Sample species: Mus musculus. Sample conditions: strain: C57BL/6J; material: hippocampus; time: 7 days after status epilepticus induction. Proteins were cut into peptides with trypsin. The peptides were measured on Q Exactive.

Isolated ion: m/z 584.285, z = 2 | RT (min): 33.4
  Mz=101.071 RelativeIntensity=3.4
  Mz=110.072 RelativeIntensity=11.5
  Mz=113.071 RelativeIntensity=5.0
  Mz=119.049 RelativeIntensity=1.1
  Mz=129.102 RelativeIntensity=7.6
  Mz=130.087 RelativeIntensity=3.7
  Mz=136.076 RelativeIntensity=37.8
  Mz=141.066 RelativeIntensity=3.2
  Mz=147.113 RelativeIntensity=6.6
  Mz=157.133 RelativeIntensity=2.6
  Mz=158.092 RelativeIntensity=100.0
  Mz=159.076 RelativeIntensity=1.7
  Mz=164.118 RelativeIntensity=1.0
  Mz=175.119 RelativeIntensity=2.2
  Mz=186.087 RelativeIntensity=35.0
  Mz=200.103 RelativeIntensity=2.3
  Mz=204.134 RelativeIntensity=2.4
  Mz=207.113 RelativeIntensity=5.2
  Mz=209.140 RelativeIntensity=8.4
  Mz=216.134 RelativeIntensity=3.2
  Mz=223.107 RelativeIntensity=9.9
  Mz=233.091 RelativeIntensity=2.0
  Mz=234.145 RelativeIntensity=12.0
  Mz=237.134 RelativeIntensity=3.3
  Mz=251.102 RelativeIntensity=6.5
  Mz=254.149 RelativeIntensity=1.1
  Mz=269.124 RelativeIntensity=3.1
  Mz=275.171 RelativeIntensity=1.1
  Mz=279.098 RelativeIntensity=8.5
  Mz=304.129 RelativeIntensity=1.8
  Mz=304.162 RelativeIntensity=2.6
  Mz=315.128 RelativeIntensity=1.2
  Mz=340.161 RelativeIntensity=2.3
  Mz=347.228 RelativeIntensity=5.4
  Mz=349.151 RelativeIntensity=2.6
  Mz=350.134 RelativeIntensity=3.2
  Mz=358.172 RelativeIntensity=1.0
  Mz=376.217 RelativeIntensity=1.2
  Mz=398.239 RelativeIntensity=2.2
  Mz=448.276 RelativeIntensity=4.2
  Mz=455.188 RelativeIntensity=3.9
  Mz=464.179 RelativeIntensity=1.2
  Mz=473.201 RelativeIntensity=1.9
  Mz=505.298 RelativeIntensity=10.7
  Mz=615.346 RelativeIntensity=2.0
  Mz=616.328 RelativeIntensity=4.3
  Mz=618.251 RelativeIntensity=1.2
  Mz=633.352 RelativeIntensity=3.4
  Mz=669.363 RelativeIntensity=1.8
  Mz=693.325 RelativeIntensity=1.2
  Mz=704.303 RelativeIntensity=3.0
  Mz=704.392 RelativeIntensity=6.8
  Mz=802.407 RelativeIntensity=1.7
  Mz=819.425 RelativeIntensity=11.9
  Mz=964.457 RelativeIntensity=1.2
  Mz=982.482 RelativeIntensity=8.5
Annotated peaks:
147.113  y1 +K
234.145  y2 +S
347.228  y3 +L
448.276  y4 +T
505.298  y5 +G
633.352  y6 +Q
704.392  y7 +A
819.425  y8 +D
982.482  y9 +Y
186.087  b2 +(+57.02)-GA
349.151  b3 +Y
464.179  b4 +D
129.102  y1-H2O
130.087  y1-NH3
216.134  y2-H2O
615.346  y6-H2O
616.328  y6-NH3
158.092  a2
141.066  GT-H2O internal
159.076  GT internal
200.103  AQ internal
251.102  YD-CO internal
279.098  YD internal
315.128  DAQ internal
350.134  AYD internal
358.172  AQGT internal
101.071  Q immonium
136.076  Y immonium
Match: (+57.02)-GAYDAQGTLSK (prob. 0.70)